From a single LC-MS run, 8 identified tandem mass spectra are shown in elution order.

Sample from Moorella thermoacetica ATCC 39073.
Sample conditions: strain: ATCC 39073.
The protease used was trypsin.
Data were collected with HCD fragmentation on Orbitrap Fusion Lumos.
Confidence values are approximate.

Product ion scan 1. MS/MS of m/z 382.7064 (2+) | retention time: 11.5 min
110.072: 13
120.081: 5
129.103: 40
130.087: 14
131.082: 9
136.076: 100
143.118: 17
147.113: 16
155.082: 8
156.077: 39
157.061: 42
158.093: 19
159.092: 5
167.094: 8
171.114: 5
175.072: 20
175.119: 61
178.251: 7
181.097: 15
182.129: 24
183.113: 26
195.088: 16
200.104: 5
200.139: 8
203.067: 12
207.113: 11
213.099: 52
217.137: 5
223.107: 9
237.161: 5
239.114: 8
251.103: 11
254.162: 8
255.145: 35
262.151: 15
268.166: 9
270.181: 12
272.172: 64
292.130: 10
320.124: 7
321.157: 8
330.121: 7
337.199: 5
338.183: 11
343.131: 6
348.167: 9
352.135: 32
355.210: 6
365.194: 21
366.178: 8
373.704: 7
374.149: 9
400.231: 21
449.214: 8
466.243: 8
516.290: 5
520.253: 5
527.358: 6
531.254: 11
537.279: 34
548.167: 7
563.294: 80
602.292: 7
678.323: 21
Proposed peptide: QVAGYAR
ID confidence: high
Runners-up: nothing close
PTMs: none
Formula: C33H53N11O10
Share of listed intensity explained: 24%
Annotated peaks:
- immonium Y, 136.08
- y1-NH3, 158.09
- y1, 175.12
- a2, 200.14
- internal AGY, 292.13
- b4-H2O, 338.18
- precursor-H2O 2+, 373.70
- y4-NH3, 449.21
- y4, 466.24
- y5-NH3, 520.25
- y5, 537.28

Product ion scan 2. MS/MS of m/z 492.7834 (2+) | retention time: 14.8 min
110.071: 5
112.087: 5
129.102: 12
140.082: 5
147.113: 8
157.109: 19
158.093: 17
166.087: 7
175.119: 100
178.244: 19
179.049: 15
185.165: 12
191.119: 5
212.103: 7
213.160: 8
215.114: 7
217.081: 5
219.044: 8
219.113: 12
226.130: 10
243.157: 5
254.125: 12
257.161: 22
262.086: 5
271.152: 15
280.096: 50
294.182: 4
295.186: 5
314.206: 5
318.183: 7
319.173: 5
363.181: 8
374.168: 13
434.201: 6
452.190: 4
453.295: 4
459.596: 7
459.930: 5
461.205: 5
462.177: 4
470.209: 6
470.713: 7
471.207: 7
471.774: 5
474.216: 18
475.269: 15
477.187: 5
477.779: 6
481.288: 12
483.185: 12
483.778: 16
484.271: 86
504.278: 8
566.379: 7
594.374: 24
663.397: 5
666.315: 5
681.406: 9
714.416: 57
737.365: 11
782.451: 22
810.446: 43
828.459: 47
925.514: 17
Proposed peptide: RNPIISER
ID confidence: very high
Runners-up: nothing close
PTMs: none
Formula: C41H73N15O13
Share of listed intensity explained: 59%
Annotated peaks:
- immonium R-NH3, 112.09
- y1-H2O, 157.11
- y1-NH3, 158.09
- y1, 175.12
- internal NP, 212.10
- internal SE, 217.08
- a2, 243.16
- b2-NH3, 254.13
- b2, 271.15
- internal IIS, 314.21
- y3-NH3, 374.17
- a4, 453.30
- b4, 481.29
- precursor-H2O 2+, 483.78
- precursor-NH3 2+, 484.27
- y4, 504.28
- a5, 566.38
- b5, 594.37
- b6-H2O, 663.40
- b6, 681.41
- y6, 714.42
- a7, 782.45
- b7, 810.45
- y7, 828.46

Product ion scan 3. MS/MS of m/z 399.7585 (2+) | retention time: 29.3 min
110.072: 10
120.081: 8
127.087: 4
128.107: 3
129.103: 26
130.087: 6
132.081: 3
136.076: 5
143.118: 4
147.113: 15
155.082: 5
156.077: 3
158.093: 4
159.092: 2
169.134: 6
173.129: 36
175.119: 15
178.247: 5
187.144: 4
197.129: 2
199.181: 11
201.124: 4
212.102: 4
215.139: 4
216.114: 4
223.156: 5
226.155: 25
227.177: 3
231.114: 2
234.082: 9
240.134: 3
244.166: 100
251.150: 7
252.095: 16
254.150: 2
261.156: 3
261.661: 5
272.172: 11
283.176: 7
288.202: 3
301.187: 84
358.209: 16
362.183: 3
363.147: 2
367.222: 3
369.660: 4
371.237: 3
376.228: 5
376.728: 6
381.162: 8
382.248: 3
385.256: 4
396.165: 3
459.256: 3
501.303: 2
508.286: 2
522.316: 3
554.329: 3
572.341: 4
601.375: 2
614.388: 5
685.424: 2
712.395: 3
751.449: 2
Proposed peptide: LLLTPNK
ID confidence: high
Runners-up: nothing close
PTMs: none
Formula: C37H67N9O10
Share of listed intensity explained: 16%
Annotated peaks:
- y1-H2O, 129.10
- y1-NH3, 130.09
- y1, 147.11
- a2, 199.18
- b2, 227.18
- y2, 261.16
- y3, 358.21
- y4, 459.26
- y5-H2O, 554.33
- y5, 572.34
- y6, 685.42

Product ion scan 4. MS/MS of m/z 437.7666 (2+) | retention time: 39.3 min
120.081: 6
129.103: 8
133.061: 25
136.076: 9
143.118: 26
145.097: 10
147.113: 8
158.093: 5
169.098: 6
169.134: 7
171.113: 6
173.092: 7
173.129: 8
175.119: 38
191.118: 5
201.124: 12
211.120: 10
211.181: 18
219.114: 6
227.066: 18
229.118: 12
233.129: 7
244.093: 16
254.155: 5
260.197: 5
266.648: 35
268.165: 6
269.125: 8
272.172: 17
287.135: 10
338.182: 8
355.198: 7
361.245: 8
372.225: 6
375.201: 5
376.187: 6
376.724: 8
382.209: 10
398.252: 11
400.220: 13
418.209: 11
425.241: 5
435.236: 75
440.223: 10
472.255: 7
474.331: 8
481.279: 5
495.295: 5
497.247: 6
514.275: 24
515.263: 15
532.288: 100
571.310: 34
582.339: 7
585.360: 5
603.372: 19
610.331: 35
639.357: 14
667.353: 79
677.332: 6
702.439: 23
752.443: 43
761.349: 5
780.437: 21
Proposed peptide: ATVELTLK
ID confidence: high
Runners-up: nothing close
PTMs: none
Formula: C39H71N9O13
Share of listed intensity explained: 10%
Annotated peaks:
- y1-H2O, 129.10
- a2, 145.10
- y1, 147.11
- b2, 173.09
- y2, 260.20
- y3, 361.25
- y4, 474.33
- y5-H2O, 585.36
- y5, 603.37
- y6, 702.44
Probable co-eluting peptide: GLARPDGLPPYR, charge 3, m/z 437.91; its peaks: b2 171.11, y1 175.12, y2 338.18, b4 398.25, y3 435.24, y4 532.29, b6 610.33, b7 667.35, b8 780.44

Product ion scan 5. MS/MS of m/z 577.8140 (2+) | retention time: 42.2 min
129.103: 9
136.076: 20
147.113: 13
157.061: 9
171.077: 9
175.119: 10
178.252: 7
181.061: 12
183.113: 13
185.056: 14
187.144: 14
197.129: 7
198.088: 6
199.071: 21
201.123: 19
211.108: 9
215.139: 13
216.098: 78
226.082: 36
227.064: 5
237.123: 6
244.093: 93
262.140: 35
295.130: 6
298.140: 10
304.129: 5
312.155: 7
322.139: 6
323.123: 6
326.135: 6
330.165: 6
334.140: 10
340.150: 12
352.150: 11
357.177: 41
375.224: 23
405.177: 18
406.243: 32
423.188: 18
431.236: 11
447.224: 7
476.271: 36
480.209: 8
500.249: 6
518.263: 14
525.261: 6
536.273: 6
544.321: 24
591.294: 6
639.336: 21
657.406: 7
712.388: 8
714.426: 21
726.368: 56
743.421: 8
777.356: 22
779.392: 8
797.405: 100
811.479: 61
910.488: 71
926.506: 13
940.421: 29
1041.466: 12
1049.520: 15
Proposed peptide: EVDPGLLQQR
ID confidence: very high
Runners-up: nothing close
PTMs: none
Formula: C49H83N15O17
Share of listed intensity explained: 19%
Annotated peaks:
- y1, 175.12
- a2, 201.12
- b2-H2O, 211.11
- b3-H2O, 326.14
- y7 2+, 406.24
- b4-H2O, 423.19
- y3, 431.24
- b5-H2O, 480.21
- y4, 544.32
- y5, 657.41
- y6, 714.43
- y7, 811.48
- y8, 926.51
Probable co-eluting peptide: NELASYTIDK, charge 2, m/z 577.29; its peaks: y1 147.11, b2 244.09, y2 262.14, b3 357.18, y3 375.22, y4 476.27, y5 639.34, y6 726.37, y7 797.41, y8 910.49

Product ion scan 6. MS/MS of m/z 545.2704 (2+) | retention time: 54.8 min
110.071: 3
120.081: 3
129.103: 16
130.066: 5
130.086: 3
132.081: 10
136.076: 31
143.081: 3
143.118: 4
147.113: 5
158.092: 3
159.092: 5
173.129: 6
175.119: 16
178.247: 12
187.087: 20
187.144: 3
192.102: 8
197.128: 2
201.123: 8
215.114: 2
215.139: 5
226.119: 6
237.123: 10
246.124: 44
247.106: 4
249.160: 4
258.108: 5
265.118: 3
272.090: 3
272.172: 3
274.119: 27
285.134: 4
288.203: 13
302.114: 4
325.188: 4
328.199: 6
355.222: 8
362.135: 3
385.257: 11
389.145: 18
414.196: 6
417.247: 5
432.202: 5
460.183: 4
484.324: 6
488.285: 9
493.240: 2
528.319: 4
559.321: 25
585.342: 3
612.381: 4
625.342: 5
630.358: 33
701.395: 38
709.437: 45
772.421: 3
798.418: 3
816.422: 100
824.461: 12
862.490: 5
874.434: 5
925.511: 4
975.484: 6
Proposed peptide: SWDAAAAELR
ID confidence: very high
Runners-up: nothing close
PTMs: none
Formula: C47H72N14O16
Share of listed intensity explained: 52%
Annotated peaks:
- internal AA, 143.08
- y1-NH3, 158.09
- immonium W, 159.09
- y1, 175.12
- a2, 246.12
- internal DAA, 258.11
- b2, 274.12
- y2, 288.20
- internal WD, 302.11
- b3, 389.15
- y3, 417.25
- b4, 460.18
- y4, 488.29
- y9-NH3 2+, 493.24
- y5, 559.32
- y6, 630.36
- y7, 701.40
- y8-H2O, 798.42
- y8, 816.42

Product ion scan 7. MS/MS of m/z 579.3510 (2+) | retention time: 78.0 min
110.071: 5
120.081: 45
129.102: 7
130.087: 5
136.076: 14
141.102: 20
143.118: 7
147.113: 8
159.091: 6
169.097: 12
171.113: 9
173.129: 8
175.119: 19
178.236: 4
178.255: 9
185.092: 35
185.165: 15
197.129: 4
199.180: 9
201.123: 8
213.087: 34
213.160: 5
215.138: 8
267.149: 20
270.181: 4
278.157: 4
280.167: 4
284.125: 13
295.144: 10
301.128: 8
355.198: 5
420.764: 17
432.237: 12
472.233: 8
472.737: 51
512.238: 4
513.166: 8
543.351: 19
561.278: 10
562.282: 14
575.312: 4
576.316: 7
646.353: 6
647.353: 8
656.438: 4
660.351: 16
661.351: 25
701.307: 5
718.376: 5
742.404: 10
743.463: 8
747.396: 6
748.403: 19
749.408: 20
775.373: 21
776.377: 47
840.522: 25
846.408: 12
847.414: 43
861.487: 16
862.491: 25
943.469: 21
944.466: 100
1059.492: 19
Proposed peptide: IGFPSIPVTVK
ID confidence: very high
Runners-up: nothing close
PTMs: none
Formula: C56H92N12O14
Share of listed intensity explained: 16%
Annotated peaks:
- immonium F, 120.08
- y1-H2O, 129.10
- y1-NH3, 130.09
- a2, 143.12
- y1, 147.11
- b2, 171.11
- y8 2+, 420.76
- y5, 543.35
- y6, 656.44
- y7, 743.46
- y8, 840.52

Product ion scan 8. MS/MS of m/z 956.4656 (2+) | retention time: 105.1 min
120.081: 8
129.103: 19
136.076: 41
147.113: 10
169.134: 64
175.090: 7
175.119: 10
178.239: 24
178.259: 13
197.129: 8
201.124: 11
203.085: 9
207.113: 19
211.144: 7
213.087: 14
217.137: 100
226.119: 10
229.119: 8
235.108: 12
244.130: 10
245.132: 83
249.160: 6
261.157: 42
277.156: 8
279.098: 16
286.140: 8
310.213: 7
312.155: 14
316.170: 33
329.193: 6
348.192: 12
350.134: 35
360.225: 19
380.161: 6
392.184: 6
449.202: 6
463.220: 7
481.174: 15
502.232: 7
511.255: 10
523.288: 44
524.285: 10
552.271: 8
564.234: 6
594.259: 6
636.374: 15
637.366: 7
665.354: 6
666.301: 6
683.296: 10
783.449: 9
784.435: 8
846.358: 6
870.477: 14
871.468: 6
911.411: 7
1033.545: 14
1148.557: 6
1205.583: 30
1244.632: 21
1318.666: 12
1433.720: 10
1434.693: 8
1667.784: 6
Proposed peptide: IMAYDLGDYSFLYVNK
ID confidence: very high
Runners-up: nothing close
PTMs: none
Formula: C90H130N18O26S
Share of listed intensity explained: 71%
Annotated peaks:
- immonium F, 120.08
- y1-H2O, 129.10
- immonium Y, 136.08
- y1, 147.11
- internal MA-CO, 175.09
- internal DL-CO, 201.12
- internal MA, 203.09
- internal AY-CO, 207.11
- a2, 217.14
- internal DL, 229.12
- internal AY, 235.11
- y2-NH3, 244.13
- b2, 245.13
- internal LY-CO, 249.16
- y2, 261.16
- internal LY, 277.16
- internal YD, 279.10
- internal DLG, 286.14
- b3, 316.17
- internal SFL, 348.19
- internal AYD, 350.13
- y3, 360.23
- internal YDL, 392.18
- internal YDLG, 449.20
- internal AYDL, 463.22
- internal MAYD, 481.17
- internal YSFL, 511.26
- y4, 523.29
- b5, 594.26
- y5, 636.37
- y6, 783.45
- y7, 870.48
- y8, 1033.55
- y9, 1148.56
- y10, 1205.58
- y11, 1318.67
- y12, 1433.72
- y14, 1667.78